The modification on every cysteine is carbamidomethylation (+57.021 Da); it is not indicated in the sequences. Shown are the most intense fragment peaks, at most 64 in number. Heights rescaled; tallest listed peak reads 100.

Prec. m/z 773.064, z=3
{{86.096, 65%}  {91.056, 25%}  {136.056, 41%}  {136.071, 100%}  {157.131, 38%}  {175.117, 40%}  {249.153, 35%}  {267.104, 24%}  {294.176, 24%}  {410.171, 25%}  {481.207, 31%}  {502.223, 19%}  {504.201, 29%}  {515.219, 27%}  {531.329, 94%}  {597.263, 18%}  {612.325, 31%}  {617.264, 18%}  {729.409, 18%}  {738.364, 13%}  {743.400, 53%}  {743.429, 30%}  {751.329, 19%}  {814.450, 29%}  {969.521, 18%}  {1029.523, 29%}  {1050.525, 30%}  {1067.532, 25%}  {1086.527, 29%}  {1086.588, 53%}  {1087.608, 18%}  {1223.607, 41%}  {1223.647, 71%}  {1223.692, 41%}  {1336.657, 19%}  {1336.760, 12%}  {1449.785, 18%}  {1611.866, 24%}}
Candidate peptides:
- LAYGNGEYLIHGTNAPDSVGLR (0.90)
Modifications: none
Chemical formula: C102H157N29O33
Share of listed intensity explained: 34%
Bonds covered: 7 of 21
Precursor neutral mass: 2316.170 Da
Order not fixed by the main ion series: L1-Y8, H11-G12, T13-N14, P16-D17, S18-L21
Matched peaks:
mz,ion
175.117,y_1
531.329,y_5
743.400,y_7
814.450,y_8
1029.523,y_10
1223.607,y_12
1449.785,y_14
502.223,b_5-17
157.131,a_2
86.096,imm(L/I)

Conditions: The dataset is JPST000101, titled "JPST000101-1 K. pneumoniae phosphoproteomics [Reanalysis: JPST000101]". Biological source: Klebsiella pneumoniae. Digestion: trypsin. Acquisition instrument: TripleTOF 5600.